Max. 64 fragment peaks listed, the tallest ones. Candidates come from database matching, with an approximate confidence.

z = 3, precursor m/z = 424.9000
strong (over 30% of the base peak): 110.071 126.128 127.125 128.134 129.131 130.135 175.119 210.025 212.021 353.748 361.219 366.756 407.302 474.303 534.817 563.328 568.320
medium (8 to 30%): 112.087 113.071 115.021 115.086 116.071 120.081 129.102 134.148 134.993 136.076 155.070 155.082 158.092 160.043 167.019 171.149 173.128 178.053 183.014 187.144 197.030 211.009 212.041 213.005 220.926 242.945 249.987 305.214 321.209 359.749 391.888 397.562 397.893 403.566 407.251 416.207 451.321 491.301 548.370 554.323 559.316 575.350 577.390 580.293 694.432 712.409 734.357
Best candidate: M(ox)GSIRHTISVR (very strong)
Theoretical neutral mass: 1271.6768 Da; Precursor mass error: +1.0 ppm; Explained intensity: 29%; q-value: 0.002; Species: Mus musculus; Measured neutral mass: 1271.678 Da
Interpreted peaks: 175.119: y1; 361.219: y3; 474.303: y4; 575.350: y5; 712.409: y6; 491.301: y8^2; 534.817: y9^2; 563.328: y10^2; 158.092: y1-NH3; 554.323: y10-H2O^2; 403.566: precursor-CH4SO^3; 407.251: internal IRH; 110.071: imm H; 112.087: imm R-NH3

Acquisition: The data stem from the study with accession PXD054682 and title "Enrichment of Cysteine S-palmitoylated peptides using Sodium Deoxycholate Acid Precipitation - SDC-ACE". The study covers Acyrthosiphon pisum and Mus musculus. Sample conditions: material: tissue membrane protein fraction (pooled TMT mix of six tissues); tmt channels: kidney, heart, brain, liver, brown adipose tissue, white adipose tissue (2 replicates each), tissue mixture; extract: SDC-ACE enriched de-palmitoylated peptides; method: TMTpro labelling, high pH RP fractionation, Orbitrap Exploris 480, HCD; fraction: high pH fraction 01. Enzyme: trypsin. Fragmentation type: HCD.